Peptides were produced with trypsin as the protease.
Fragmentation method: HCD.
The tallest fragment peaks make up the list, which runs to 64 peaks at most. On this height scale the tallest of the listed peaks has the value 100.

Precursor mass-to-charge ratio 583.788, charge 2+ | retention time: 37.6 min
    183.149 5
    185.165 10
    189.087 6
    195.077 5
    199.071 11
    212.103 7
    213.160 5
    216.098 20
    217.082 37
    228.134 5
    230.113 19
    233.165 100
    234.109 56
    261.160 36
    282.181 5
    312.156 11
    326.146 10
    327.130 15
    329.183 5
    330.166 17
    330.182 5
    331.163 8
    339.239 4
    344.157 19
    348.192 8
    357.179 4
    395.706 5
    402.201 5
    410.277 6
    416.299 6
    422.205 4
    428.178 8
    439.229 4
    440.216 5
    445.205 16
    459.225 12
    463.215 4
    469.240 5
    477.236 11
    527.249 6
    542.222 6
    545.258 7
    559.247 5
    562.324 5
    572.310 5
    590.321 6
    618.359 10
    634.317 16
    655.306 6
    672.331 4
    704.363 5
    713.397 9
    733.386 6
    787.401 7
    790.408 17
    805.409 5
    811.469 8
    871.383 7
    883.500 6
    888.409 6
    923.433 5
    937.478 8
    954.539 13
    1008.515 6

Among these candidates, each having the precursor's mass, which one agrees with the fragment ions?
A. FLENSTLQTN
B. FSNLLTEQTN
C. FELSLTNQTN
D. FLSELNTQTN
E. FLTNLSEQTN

D, peptide FLSELNTQTN.

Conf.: secure
Annotated peaks:
212.10,int TQ-H2O
216.10,y2-H2O
217.08,y2-NH3
228.13,int LN
230.11,int TQ
233.17,a2
234.11,y2
261.16,b2
312.16,int LSE-H2O
329.18,int LNT
330.17,int LSE
330.18,b3-H2O
331.16,int TQT
344.16,y3-H2O
348.19,b3
357.18,int ELN
445.21,y4-H2O
459.23,b4-H2O
463.22,y4
477.24,b4
559.25,y5-H2O
562.32,a5
572.31,b5-H2O
590.32,b5
672.33,y6-H2O
704.36,b6
787.40,b7-H2O
805.41,b7
888.41,y8-H2O